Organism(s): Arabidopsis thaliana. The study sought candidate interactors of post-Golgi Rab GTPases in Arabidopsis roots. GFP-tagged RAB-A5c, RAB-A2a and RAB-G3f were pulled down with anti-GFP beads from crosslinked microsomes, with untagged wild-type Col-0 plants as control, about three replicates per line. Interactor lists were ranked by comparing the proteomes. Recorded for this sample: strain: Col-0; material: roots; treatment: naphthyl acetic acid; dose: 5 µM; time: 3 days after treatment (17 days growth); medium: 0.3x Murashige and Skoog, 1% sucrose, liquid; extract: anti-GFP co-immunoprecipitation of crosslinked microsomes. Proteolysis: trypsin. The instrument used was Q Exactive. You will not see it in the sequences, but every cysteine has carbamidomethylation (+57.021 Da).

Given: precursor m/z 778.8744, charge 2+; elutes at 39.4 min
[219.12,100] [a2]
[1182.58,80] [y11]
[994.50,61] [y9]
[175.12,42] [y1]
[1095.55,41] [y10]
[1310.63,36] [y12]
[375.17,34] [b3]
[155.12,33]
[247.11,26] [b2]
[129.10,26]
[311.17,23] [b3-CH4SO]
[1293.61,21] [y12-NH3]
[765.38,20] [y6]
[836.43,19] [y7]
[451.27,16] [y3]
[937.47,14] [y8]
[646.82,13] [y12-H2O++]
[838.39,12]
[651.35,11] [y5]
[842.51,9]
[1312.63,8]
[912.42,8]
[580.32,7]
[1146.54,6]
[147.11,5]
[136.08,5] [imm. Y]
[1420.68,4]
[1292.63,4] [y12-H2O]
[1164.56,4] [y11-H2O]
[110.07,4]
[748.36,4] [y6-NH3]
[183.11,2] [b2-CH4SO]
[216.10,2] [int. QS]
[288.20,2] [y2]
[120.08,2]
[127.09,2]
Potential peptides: {"M[Oxidation]VQSTGTANAEYLR": "99%"}
Modifications: oxidation on M1
Elemental formula: C64H105N19O24S
Monoisotopic mass: 1555.7301 Da
Mass error: +2.7 ppm
Share of listed intensity explained: 82%
Backbone bonds with an ion: 11 of 13
Observed mass: 1555.734 Da
Order not fixed by the main ion series: M1-V2, A10-E11